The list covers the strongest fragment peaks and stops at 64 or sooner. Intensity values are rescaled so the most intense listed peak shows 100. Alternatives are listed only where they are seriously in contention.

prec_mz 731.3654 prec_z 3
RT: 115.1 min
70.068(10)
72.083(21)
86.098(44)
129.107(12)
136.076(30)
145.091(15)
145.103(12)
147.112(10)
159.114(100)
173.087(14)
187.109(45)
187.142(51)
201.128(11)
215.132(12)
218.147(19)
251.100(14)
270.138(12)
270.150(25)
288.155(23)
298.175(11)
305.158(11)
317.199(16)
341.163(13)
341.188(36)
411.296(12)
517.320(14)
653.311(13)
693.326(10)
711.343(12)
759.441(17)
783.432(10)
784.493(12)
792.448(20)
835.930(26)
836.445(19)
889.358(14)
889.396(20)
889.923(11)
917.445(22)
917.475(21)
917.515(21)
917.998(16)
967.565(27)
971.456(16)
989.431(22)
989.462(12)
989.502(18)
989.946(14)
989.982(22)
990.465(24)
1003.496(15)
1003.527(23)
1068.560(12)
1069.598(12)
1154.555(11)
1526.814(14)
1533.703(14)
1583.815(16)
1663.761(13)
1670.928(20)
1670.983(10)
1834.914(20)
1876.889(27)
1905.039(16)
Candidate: SVTAYSGMDVLTHALESLVAK [99%]
Molecular formula: C96H158N24O32S
Theoretical neutral mass: 2191.1195 Da
Matched intensity: 50%
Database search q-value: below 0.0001
Protein match: Iron-containing alcohol dehydrogenase (Lreu_1734, A5VM99)
Residues: 168-188
Species: Limosilactobacillus reuteri
Stretches of unproven order: S1-V2, M8-T12, H13-A14, L15-E16, S17-L18
Annotation: {"imm(V)": 72.083, "imm(L/I)": 86.098, "imm(Y)": 136.076, "y1": 147.112, "y3^2": 159.114, "b2": 187.109, "y2-NH3": 201.128, "y2": 218.147, "internal YS": 251.100, "b3-H2O": 270.150, "b3": 288.155, "b4-H2O": 341.188, "y5": 517.320, "y7": 759.441, "y15-H2O^2": 783.432, "y15^2": 792.448, "y16^2": 835.930, "y16^2 isotope": 836.445, "y17^2": 917.475, "y9": 967.565, "y19^2": 1003.527, "y14": 1526.814, "y15": 1583.815, "y16": 1670.928, "y18": 1905.039}

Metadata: Experimental condition: organism: Lactobacillus reuteri; strain: ATCC 23272; material: cell pellet; time: 60 h growth; medium: MRS broth, anaerobic. Enzymatic digestion was performed using trypsin. Spectra from TripleTOF 5600.